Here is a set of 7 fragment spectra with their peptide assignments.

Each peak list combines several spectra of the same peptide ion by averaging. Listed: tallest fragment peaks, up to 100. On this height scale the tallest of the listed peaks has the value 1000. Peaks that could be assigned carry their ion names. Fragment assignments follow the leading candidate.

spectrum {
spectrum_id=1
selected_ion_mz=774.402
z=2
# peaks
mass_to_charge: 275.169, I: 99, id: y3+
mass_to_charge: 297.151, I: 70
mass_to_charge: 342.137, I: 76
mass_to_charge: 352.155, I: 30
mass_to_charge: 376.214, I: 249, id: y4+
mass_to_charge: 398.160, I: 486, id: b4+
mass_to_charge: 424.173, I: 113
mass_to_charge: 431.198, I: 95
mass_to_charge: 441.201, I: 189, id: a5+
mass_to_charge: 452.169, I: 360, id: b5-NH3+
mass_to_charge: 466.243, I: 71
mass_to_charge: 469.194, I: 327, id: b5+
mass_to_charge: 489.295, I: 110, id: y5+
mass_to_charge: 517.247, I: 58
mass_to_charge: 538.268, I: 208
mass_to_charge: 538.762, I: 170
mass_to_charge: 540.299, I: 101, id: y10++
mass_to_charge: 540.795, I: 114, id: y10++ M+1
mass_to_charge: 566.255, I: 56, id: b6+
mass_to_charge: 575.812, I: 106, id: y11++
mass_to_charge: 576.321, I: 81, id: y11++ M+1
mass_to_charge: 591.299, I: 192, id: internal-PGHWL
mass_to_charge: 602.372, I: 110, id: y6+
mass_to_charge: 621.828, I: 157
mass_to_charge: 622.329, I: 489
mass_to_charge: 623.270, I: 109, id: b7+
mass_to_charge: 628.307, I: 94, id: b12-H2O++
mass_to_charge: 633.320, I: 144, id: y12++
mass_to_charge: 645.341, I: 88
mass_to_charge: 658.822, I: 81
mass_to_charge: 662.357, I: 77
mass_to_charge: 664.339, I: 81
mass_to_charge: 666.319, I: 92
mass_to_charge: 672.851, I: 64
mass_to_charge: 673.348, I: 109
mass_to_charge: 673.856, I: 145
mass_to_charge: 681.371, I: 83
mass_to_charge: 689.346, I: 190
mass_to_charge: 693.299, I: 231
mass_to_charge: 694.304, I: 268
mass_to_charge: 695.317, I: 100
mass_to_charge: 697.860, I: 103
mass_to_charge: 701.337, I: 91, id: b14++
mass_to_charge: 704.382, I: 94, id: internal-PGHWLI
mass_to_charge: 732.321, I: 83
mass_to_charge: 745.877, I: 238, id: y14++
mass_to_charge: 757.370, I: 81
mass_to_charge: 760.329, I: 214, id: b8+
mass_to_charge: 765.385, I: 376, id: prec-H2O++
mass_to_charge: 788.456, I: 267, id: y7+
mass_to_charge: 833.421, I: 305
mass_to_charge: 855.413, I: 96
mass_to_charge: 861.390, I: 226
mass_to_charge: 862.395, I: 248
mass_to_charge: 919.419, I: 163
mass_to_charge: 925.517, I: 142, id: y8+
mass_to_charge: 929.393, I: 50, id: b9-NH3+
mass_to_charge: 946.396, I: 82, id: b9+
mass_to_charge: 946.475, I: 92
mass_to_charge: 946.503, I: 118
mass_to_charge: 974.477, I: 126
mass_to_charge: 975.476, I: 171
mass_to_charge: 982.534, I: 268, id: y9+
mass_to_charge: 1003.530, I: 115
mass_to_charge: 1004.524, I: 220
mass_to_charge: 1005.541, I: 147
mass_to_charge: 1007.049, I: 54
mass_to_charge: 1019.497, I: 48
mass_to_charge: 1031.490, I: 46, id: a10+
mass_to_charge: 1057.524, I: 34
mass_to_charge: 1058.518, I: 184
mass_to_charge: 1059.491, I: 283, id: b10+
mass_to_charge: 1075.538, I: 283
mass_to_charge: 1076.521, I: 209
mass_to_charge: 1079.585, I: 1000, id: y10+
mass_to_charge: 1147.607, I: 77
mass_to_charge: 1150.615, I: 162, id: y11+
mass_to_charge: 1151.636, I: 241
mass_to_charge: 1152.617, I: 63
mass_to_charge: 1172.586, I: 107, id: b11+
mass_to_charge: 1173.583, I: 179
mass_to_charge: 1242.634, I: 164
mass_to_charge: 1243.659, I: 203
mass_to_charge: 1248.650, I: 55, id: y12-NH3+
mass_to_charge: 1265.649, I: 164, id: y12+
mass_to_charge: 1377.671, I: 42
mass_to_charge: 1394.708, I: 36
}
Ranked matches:
#1 GPQDAPGHWLITGAK (confident)
Calculated monoisotopic mass: 1546.7892 Da

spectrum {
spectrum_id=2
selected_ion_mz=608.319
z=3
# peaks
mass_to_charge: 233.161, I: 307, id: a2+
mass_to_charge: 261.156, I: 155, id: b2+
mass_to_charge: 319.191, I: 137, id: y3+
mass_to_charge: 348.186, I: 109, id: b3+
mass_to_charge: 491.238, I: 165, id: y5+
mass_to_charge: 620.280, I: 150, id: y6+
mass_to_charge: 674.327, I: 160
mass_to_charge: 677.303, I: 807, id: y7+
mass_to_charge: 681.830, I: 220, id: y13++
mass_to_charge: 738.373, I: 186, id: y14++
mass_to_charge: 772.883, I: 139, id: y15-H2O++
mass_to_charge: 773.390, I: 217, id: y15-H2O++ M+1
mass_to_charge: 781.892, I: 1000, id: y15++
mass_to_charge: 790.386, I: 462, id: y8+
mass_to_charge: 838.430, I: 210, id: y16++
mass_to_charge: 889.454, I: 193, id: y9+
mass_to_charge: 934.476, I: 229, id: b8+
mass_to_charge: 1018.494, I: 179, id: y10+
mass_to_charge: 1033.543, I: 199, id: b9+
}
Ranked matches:
#1 FLSLTDKEVLGEGDTAK (confident)
Calculated monoisotopic mass: 1821.9360 Da

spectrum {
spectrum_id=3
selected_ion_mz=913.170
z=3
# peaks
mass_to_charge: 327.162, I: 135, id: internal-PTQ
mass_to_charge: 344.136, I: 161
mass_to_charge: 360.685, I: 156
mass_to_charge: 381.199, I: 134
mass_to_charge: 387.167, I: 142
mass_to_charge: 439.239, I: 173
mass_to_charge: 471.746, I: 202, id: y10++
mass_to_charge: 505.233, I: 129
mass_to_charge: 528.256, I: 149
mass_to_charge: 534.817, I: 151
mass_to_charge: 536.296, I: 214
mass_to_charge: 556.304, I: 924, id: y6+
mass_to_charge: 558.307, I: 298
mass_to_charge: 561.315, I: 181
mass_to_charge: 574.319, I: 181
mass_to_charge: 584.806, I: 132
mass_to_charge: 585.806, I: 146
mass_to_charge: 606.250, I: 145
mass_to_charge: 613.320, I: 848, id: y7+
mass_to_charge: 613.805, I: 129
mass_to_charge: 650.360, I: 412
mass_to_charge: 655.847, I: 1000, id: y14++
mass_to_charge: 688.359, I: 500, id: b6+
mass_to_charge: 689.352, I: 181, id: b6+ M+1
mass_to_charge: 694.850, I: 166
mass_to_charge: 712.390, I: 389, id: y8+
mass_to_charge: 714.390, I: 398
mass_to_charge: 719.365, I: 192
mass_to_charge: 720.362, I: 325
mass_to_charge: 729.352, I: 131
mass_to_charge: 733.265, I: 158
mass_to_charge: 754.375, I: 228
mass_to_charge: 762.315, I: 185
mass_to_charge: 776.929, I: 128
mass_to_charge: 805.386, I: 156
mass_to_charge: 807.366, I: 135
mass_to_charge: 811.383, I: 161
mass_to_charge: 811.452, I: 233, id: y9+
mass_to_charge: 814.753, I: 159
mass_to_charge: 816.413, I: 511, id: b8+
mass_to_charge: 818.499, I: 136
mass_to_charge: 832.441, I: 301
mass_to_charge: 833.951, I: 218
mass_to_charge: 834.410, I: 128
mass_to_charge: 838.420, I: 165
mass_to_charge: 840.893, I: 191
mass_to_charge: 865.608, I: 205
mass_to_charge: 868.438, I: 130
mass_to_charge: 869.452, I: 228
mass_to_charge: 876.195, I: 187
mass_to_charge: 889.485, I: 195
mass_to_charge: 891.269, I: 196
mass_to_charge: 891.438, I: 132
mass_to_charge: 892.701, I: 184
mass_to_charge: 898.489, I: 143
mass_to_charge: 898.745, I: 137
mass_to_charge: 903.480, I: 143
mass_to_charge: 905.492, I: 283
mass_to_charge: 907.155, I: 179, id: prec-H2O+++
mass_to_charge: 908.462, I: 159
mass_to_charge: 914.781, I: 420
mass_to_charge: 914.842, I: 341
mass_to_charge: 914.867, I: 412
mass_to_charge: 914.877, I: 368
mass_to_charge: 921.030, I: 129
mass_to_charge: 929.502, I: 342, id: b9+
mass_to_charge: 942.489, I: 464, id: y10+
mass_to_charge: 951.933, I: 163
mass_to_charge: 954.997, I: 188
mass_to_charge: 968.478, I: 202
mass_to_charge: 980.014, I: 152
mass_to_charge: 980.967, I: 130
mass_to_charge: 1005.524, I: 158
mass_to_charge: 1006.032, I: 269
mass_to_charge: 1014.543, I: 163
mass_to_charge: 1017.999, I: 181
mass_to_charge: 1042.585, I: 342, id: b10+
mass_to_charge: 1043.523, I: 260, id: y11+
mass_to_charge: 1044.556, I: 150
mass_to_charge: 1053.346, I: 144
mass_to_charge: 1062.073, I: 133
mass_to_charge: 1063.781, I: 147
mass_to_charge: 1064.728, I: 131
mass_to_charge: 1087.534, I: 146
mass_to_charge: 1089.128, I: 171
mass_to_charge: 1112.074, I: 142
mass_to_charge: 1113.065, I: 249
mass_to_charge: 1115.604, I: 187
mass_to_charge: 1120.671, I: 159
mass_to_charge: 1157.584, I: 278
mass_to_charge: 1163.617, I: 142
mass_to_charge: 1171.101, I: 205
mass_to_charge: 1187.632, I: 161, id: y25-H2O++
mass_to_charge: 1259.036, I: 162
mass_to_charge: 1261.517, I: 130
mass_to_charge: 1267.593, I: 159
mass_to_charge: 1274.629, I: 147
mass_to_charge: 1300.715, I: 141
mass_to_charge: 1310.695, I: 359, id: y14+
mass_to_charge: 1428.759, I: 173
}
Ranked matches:
#1 FTPTQIGAIISGIQPGLTMVVGPPGTGK (fairly confident)
Calculated monoisotopic mass: 2736.4884 Da

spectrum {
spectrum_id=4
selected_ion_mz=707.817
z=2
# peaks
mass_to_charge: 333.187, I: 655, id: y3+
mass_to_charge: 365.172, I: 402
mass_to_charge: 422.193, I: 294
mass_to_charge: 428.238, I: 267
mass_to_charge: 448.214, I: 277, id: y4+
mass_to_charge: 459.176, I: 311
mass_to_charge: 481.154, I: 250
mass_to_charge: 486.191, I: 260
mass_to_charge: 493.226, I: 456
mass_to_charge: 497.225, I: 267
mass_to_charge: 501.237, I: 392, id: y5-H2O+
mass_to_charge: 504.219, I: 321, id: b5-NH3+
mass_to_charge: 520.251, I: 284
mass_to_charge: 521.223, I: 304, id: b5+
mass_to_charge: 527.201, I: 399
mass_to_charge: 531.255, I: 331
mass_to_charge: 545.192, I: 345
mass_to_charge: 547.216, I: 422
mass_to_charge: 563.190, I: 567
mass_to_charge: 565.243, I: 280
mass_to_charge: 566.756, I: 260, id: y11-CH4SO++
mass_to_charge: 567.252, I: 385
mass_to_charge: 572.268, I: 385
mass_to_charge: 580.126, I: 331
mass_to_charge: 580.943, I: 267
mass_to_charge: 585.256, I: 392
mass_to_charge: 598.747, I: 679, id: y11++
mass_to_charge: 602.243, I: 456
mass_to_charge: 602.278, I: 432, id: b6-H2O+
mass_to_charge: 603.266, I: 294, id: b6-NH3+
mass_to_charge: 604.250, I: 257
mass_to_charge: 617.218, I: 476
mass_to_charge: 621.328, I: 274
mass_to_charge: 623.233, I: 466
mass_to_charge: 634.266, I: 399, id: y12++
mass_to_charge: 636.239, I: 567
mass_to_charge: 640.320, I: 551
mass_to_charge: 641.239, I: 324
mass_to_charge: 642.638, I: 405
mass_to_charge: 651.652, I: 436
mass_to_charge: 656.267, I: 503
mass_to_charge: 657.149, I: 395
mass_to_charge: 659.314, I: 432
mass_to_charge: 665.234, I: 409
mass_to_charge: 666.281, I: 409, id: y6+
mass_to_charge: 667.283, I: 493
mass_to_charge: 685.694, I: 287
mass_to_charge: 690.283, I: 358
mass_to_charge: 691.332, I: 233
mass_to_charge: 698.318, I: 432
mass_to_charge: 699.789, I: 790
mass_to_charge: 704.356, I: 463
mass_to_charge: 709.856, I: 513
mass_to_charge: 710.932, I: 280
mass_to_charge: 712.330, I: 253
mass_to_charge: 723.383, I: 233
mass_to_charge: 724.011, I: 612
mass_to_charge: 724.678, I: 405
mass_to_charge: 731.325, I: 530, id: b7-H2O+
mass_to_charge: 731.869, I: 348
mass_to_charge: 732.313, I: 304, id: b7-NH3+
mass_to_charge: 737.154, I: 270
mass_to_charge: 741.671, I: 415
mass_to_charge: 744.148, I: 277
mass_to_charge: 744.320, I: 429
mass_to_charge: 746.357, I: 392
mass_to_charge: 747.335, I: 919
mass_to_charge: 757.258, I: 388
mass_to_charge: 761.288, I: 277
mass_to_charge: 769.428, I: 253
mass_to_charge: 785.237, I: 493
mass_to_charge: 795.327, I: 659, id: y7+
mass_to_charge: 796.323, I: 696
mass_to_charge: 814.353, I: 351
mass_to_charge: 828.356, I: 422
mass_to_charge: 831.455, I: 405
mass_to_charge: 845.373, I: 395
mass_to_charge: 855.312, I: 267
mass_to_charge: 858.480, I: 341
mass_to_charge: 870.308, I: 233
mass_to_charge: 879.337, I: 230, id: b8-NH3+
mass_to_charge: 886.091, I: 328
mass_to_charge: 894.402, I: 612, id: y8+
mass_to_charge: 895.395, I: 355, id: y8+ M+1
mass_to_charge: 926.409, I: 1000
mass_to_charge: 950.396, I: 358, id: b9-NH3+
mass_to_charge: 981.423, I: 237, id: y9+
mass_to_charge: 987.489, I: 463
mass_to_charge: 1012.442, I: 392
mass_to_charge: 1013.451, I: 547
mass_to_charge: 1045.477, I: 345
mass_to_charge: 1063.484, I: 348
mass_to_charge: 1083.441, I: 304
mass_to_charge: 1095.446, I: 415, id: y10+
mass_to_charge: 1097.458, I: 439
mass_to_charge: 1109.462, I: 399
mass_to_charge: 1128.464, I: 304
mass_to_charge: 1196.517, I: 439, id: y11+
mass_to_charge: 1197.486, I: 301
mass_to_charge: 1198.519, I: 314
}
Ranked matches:
#1 FATNSVEM[+15.9949]ADGTR (confident)
Calculated monoisotopic mass: 1413.6194 Da

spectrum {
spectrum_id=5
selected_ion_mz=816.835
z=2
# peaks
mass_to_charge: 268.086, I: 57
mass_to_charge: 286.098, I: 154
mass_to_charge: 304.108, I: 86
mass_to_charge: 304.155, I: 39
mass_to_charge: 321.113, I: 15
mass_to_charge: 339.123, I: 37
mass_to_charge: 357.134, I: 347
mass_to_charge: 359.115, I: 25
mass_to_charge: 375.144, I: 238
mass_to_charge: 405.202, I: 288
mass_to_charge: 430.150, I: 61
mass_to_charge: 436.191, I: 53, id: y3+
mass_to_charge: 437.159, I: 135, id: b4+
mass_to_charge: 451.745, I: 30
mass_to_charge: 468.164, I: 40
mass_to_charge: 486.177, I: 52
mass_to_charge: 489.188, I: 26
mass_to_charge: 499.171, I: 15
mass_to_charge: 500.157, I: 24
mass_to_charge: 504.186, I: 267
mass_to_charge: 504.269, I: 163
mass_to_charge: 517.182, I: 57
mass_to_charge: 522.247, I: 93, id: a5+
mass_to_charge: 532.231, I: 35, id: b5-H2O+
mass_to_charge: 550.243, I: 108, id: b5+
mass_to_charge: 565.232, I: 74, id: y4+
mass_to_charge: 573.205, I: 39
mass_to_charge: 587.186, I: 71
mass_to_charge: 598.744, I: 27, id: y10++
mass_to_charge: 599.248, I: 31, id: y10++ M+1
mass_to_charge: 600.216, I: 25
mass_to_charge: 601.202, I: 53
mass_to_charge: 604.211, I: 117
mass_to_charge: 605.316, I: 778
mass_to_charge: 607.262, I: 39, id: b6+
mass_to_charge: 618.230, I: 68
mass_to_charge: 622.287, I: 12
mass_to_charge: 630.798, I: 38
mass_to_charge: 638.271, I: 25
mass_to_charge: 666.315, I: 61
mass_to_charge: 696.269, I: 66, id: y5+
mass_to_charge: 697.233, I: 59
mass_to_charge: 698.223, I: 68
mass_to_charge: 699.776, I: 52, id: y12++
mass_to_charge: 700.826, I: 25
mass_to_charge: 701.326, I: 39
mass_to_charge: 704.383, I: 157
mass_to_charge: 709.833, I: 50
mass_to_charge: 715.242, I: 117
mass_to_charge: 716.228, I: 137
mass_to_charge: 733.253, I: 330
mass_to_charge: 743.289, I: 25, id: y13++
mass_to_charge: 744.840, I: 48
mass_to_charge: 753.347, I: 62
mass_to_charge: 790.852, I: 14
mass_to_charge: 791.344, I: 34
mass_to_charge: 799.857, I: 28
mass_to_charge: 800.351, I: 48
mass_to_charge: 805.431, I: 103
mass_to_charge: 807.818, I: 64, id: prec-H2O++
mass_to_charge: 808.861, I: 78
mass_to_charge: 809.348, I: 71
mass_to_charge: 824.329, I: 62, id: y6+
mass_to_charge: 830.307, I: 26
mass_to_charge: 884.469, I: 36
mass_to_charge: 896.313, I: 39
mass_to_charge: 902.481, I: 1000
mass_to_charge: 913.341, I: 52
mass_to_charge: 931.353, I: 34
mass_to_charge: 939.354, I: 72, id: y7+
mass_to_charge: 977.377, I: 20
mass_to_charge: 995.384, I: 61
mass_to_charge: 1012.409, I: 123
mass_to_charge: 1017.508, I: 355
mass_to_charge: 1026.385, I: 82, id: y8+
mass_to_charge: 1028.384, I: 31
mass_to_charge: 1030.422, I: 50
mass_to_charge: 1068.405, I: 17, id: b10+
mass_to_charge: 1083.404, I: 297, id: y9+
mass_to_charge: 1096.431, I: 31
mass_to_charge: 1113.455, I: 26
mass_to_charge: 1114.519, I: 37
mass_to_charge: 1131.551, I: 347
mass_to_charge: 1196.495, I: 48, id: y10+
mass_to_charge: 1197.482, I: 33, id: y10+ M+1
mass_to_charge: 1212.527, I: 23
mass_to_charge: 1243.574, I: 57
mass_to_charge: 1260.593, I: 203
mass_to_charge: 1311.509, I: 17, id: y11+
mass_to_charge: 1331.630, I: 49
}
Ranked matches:
#1 FSSDIGSDQMETC[+57.0215]R (confident)
Calculated monoisotopic mass: 1631.6556 Da

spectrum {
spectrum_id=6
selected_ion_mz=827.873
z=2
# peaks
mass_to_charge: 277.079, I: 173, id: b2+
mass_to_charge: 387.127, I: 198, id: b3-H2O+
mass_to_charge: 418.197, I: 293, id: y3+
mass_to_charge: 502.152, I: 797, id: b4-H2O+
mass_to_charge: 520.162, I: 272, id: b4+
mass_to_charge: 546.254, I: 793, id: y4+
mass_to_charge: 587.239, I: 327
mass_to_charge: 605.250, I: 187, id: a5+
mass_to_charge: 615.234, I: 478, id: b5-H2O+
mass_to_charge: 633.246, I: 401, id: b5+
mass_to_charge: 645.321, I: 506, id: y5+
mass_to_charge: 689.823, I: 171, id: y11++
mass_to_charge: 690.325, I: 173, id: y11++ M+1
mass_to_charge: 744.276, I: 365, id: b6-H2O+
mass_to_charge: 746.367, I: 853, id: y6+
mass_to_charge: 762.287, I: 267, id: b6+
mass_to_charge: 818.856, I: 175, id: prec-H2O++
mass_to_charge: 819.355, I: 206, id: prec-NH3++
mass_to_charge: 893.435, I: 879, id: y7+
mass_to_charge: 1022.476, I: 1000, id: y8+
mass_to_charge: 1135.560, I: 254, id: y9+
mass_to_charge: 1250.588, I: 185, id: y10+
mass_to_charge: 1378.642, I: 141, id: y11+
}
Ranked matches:
#1 EM[+15.9949]QDIEFTVQENR (confident)
Calculated monoisotopic mass: 1653.7305 Da

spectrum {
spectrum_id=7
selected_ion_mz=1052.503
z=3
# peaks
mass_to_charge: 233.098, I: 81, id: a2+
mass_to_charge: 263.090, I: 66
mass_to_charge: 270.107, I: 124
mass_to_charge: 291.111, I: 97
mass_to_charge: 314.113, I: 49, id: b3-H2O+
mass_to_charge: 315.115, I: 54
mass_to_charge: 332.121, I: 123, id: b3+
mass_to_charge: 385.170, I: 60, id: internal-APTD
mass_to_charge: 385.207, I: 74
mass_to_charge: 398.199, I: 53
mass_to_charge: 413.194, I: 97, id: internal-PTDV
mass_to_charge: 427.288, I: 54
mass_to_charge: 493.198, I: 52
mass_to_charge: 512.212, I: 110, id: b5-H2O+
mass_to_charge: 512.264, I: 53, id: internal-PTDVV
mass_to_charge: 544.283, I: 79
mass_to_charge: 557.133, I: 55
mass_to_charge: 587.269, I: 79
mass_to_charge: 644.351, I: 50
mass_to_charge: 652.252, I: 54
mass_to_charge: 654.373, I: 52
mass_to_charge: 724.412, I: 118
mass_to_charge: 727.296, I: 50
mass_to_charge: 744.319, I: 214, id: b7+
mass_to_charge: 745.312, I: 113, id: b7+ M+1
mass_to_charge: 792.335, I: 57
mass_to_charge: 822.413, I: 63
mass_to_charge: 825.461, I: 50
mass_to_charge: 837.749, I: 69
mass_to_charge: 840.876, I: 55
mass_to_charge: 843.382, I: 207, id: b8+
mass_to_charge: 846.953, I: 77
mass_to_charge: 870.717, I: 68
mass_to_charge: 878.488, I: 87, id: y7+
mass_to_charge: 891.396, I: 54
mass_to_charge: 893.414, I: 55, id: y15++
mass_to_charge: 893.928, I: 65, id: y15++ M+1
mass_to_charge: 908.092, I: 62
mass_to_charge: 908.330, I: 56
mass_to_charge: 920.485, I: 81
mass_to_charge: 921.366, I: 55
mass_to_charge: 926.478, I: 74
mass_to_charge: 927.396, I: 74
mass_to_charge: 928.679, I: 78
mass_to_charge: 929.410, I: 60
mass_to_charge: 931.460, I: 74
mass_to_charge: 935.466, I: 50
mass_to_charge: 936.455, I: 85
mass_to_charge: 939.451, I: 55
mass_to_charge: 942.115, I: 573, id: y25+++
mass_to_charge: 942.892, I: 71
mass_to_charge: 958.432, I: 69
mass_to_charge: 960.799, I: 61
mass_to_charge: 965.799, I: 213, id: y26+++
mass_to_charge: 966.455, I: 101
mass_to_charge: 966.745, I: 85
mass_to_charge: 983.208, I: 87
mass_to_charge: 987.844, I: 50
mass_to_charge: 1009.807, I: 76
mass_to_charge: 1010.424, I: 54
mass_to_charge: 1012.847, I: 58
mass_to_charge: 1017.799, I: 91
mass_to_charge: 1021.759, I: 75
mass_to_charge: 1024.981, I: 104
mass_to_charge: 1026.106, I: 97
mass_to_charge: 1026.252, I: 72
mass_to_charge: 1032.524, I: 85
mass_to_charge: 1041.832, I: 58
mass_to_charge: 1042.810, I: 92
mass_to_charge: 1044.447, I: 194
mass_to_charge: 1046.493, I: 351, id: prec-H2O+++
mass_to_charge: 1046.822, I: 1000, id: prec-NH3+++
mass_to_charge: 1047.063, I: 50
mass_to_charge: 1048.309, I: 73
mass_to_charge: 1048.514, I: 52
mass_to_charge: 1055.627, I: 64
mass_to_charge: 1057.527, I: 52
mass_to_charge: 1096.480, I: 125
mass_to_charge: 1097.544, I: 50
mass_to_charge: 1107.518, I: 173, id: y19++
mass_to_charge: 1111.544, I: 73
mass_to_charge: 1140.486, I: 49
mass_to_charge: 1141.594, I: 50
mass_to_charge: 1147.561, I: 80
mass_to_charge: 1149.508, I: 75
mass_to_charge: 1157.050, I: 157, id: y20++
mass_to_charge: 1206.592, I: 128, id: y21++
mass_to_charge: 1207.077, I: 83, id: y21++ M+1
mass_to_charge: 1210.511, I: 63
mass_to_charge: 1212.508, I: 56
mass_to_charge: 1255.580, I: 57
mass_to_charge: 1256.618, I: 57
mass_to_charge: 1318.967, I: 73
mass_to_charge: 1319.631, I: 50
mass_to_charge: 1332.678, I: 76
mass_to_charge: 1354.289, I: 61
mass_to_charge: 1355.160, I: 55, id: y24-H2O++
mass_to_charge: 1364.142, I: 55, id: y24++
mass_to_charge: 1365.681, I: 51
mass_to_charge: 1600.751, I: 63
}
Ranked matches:
#1 EMAPTDVVVLGEESHNVHDMSFVIC[+57.0215]IAR (fairly confident)
Calculated monoisotopic mass: 3154.4886 Da

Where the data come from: Species sampled: Zea mays. The fragmentation method was CID.